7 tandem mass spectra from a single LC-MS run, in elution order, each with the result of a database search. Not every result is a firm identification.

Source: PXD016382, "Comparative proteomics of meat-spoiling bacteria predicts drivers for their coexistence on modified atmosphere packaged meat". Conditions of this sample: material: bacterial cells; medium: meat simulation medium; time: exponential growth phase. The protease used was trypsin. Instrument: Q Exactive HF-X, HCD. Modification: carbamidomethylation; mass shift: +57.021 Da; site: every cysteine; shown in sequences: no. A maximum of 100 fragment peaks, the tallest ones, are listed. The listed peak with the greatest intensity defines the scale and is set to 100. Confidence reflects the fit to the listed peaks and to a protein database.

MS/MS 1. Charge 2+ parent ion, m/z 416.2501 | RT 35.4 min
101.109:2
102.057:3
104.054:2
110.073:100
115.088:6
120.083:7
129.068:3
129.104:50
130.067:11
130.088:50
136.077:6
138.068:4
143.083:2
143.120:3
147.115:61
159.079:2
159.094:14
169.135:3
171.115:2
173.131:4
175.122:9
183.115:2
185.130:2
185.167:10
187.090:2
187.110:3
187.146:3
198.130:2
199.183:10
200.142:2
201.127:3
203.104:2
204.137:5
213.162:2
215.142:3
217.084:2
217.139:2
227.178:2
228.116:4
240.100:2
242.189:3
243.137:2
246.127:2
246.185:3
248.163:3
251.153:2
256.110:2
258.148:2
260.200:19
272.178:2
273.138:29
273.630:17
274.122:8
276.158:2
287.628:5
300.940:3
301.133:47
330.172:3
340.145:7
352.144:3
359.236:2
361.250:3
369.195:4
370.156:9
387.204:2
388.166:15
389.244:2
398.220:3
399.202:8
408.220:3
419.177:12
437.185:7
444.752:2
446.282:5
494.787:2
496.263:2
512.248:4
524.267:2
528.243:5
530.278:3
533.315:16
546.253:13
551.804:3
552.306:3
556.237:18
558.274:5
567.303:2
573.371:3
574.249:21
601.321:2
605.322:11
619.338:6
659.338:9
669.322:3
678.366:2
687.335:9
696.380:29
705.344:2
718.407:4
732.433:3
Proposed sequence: IESLEIK, 50% or LIDTIEK, 15% or TVELIEK, 10%
Fragment assignments for the first candidate: y1 (147.115), y1-NH3 (130.088), y1-H2O (129.104), y2 (260.200), y6 (718.407), b3 (330.172), y2-H2O (242.189), a2 (215.142), imm E (102.057), y3 (389.244), imm K (101.109), b2 (243.137)

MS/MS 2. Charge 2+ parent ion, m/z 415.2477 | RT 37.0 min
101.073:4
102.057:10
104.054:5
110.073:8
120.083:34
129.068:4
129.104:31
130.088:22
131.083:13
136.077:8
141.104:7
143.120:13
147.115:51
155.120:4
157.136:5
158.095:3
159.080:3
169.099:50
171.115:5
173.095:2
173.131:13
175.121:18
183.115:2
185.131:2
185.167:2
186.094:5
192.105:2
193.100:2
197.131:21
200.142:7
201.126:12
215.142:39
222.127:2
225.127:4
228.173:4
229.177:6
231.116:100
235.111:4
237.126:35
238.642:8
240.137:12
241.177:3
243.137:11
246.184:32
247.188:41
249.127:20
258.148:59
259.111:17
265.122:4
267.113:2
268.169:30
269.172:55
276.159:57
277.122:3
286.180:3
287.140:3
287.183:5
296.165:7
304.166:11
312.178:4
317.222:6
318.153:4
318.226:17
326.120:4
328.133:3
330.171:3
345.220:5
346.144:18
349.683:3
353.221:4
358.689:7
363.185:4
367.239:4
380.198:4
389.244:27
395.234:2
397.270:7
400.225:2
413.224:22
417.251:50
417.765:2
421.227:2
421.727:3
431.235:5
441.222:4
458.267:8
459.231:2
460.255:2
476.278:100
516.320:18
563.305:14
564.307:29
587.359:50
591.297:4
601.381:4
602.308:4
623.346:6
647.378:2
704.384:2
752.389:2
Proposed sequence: EIAVIER, 90%
Calculated monoisotopic mass: 828.4705 Da
Precursor error: +12.4 ppm
Fragment assignments: y5 (587.359), y3 (417.251), a2 (215.142), y1 (175.121), y4 (516.320), y2 (304.166), b2 (243.137), a1 (102.057), b3-H2O (296.165), b2-H2O (225.127), a3 (286.180), y2-NH3 (287.140), y1-NH3 (158.095), b4-H2O (395.234), y3-NH3 (400.225)

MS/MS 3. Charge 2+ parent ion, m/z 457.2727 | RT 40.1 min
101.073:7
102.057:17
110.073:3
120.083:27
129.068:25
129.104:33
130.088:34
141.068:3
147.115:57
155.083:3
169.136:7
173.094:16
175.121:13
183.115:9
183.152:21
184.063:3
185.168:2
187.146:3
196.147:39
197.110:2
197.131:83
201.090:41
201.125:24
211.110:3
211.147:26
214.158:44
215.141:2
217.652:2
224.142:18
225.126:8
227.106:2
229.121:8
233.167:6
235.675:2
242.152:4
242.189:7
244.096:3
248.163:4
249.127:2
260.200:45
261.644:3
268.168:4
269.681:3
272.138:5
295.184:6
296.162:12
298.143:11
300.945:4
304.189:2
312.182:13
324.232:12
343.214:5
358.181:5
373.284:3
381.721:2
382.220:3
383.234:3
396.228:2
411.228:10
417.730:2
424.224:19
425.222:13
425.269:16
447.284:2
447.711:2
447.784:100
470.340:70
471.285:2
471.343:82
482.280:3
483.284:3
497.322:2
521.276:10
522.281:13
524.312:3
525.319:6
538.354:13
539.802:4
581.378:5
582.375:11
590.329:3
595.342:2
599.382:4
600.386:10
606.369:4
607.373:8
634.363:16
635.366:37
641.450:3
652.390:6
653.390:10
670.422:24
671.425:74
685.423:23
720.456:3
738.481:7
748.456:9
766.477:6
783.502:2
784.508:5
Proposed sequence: EVFLIHR, 70%
Fragment assignments: imm F (120.083), a2 (201.125), y5 (685.423), a1 (102.057), y3 (425.269), y4 (538.354), y2 (312.182), y1 (175.121), b2 (229.121), y5++ (343.214), b3-H2O (358.181), imm H (110.073), b2-H2O (211.110), y4++ (269.681)
Likely interfering peptide: QIAEPIIK/2 at m/z 456.29, with y1 (147.115), b2 (242.152), y2 (260.200), y3 (373.284), y4 (470.340), y5 (599.382), y6 (670.422)

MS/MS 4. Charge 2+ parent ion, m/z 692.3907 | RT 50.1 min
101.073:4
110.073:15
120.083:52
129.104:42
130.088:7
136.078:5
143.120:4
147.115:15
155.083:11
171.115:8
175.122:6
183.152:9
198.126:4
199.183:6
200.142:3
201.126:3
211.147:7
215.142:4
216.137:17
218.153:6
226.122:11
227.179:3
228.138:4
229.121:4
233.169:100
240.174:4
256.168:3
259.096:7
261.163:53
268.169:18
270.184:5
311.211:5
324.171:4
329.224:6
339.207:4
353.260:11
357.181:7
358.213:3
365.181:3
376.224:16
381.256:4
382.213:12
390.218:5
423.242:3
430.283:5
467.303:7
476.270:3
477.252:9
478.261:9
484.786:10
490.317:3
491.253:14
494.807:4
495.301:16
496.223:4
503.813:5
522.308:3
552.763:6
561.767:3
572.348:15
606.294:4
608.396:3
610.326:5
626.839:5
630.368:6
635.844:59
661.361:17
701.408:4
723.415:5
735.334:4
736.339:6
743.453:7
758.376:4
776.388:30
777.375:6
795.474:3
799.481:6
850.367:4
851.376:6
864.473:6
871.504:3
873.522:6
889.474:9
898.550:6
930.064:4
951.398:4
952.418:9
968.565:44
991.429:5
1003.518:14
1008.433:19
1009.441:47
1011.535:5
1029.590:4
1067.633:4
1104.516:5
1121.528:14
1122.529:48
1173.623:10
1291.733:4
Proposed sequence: no peptide assigned

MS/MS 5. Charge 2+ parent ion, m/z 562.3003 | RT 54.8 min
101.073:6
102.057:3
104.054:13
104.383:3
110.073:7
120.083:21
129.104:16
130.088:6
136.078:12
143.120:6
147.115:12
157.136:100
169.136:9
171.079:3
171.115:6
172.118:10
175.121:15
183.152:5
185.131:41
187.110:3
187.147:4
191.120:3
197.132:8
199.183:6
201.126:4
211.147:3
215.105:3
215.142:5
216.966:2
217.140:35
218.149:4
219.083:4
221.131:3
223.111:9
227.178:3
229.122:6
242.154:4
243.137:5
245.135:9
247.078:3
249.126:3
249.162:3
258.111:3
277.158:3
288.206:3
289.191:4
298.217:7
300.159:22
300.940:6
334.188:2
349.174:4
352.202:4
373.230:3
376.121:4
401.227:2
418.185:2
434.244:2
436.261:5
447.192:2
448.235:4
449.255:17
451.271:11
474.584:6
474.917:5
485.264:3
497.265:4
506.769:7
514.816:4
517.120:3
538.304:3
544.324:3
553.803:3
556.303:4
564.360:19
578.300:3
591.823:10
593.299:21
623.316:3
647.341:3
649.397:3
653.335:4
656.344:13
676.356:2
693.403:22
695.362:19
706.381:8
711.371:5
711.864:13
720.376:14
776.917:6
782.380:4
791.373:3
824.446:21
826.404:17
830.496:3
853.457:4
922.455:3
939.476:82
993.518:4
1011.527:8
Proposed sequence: unidentified

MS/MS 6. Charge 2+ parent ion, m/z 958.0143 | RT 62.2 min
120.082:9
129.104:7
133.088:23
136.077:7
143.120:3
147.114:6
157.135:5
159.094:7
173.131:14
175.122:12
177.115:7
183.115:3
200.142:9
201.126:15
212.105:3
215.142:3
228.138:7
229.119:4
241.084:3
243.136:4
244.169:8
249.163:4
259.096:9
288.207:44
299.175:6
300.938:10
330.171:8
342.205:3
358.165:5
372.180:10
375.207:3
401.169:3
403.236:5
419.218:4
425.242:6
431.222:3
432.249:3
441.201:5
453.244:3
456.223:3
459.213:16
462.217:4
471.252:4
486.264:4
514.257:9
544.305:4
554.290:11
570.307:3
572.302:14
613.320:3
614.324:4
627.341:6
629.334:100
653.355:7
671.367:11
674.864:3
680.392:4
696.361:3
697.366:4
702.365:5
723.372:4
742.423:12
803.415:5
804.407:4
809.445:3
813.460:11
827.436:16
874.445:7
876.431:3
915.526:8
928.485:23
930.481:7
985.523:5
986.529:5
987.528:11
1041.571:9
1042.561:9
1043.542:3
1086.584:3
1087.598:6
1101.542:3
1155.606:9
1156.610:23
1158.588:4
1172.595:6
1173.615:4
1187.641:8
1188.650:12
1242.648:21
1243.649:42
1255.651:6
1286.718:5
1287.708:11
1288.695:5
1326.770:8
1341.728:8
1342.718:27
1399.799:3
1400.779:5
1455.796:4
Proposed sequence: unassigned

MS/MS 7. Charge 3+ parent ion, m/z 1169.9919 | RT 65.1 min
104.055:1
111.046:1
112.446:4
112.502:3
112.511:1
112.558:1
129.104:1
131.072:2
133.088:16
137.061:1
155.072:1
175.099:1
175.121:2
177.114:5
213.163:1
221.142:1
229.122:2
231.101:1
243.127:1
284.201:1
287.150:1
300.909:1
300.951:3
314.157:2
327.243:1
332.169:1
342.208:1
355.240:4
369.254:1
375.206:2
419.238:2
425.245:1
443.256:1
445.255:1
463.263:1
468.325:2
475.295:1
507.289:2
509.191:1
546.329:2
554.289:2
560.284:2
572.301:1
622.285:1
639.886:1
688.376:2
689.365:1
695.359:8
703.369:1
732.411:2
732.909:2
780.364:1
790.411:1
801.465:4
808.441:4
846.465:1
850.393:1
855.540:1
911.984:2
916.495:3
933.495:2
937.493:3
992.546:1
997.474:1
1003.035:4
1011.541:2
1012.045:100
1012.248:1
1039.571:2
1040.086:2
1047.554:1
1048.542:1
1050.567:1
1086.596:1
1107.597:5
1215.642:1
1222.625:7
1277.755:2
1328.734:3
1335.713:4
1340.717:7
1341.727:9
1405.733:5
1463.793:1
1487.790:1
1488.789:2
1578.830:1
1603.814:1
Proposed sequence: none found